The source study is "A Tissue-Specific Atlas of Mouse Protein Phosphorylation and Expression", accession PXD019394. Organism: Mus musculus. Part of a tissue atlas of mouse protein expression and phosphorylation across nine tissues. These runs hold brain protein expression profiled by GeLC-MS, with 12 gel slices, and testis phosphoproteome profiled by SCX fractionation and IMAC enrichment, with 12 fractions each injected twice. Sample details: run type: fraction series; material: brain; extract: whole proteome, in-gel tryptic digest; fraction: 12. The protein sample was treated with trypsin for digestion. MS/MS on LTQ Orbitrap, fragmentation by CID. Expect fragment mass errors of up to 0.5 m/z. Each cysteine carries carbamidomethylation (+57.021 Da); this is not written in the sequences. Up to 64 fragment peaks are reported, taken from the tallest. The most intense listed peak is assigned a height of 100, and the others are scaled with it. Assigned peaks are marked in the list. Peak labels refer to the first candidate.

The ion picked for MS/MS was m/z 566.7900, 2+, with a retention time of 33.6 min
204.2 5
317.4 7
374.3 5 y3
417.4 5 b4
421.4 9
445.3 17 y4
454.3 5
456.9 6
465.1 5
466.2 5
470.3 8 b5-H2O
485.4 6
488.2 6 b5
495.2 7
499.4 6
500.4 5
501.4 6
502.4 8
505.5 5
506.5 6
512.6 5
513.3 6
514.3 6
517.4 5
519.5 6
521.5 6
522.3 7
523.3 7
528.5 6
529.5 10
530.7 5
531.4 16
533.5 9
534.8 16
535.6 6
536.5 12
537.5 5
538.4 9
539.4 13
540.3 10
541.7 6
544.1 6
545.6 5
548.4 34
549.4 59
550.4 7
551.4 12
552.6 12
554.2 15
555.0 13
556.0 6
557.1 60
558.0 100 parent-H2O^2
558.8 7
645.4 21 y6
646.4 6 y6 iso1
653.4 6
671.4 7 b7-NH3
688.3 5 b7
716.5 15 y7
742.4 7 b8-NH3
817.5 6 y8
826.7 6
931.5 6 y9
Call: SNNTASIAQAR
Conf.: 99%
Also possible: n/a
Elemental formula: C44H77N17O18 | Precursor error: +1.9 ppm | Matched intensity: 30% | Backbone bonds with an ion: 6 of 10 | Source protein: Guanine nucleotide-binding protein G(I)/G(S)/G(O) subunit gamma-2 (Gng2, P63213) | Protein positions: 3-13 | Observed mass: 1131.565 Da | Specificity: one end was not made by the enzyme | Residues whose order the peaks leave open: S1-N2, S6-I7, Q9-R11